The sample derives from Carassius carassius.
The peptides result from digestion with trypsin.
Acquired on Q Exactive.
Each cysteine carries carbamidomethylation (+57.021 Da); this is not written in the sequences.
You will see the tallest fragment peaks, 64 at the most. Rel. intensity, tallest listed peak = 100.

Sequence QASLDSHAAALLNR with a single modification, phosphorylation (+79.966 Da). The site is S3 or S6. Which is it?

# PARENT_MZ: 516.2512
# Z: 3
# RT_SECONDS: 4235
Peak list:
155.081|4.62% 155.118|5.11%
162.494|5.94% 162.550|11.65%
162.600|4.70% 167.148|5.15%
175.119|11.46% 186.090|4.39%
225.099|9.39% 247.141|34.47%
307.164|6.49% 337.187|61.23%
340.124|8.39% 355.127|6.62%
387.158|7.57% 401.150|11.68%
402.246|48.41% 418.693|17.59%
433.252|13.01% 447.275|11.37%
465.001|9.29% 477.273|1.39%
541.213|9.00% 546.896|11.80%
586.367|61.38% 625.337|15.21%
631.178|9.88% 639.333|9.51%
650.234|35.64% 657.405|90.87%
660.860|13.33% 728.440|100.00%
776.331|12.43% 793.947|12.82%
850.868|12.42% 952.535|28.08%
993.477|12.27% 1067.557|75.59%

Judged by y9 at 952.535 and y10 at 1067.557, the fit is to S3 and not to S6. QAS(+79.97)LDSHAAALLNR, with S3 as the site.

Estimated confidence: confident, 99%
Peak labels: {"728.440": "y7", "657.405": "y6", "1067.557": "y10", "586.367": "y5", "402.246": "y3", "952.535": "y9", "625.337": "y12-H3PO4^2", "660.860": "y13-H3PO4^2", "433.252": "y8^2", "401.150": "b7-H2O^2", "175.119": "y1", "225.099": "int. SH", "340.124": "int. DSH"}